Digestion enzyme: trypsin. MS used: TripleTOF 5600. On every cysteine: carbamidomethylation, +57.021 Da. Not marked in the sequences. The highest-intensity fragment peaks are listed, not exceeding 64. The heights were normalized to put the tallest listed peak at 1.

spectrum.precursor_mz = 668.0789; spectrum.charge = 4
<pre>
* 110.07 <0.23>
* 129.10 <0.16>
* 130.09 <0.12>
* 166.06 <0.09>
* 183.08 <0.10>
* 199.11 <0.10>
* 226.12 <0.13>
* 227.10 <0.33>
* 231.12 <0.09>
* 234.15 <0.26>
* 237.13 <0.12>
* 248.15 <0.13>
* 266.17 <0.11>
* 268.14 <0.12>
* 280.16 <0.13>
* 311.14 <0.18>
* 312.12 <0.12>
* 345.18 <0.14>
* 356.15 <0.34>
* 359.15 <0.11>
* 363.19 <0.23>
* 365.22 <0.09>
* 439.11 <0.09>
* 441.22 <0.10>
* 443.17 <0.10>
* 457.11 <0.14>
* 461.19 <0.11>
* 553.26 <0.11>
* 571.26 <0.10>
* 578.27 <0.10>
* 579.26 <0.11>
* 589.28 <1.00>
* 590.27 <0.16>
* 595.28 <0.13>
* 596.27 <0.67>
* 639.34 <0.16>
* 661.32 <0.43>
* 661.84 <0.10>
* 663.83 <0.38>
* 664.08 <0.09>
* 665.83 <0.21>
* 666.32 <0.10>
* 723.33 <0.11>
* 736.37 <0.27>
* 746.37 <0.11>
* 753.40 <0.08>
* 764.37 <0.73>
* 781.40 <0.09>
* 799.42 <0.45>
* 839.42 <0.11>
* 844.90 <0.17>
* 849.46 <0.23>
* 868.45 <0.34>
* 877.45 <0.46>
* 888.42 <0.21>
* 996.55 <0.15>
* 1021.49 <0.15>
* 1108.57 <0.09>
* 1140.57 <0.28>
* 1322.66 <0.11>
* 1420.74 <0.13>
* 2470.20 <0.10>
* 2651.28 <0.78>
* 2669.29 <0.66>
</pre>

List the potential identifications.
QAEQRPALSGSVDVHKS(ph)PLPEESK 0.98

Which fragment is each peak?
imm H at 110.07 | y1-H2O at 129.10 | y1-NH3 at 130.09 | PE-CO internal at 199.11 | PE internal at 227.10 | y2 at 234.15 | VH internal at 237.13 | b3-NH3 at 312.12 | y3-H2O at 345.18 | PEE internal at 356.15 | y5 at 589.28 | b5-NH3 at 596.27 | b13-H2O^2 at 661.32 | prec-NH3^4 at 663.83 | prec-NH3^4 13C at 664.08 | y11^2 at 665.83 | y12^2 at 723.33 | b7-NH3 at 764.37 | b7 at 781.40 | y7 at 799.42 | y16-H3PO4^2 at 839.42 | y15^2 at 844.90 | y8-H3PO4 at 868.45 | b8-NH3 at 877.45 | y16^2 at 888.42 | y22 at 2470.20 | prec at 2669.29

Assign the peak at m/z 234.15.
The annotation at m/z 234.15 is y2, which stands for the last 2 residues (SK), charge 1+.

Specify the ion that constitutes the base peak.
The peak at m/z 589.28 is the ion y5, which here means the last 5 residues (PEESK), charge 1+.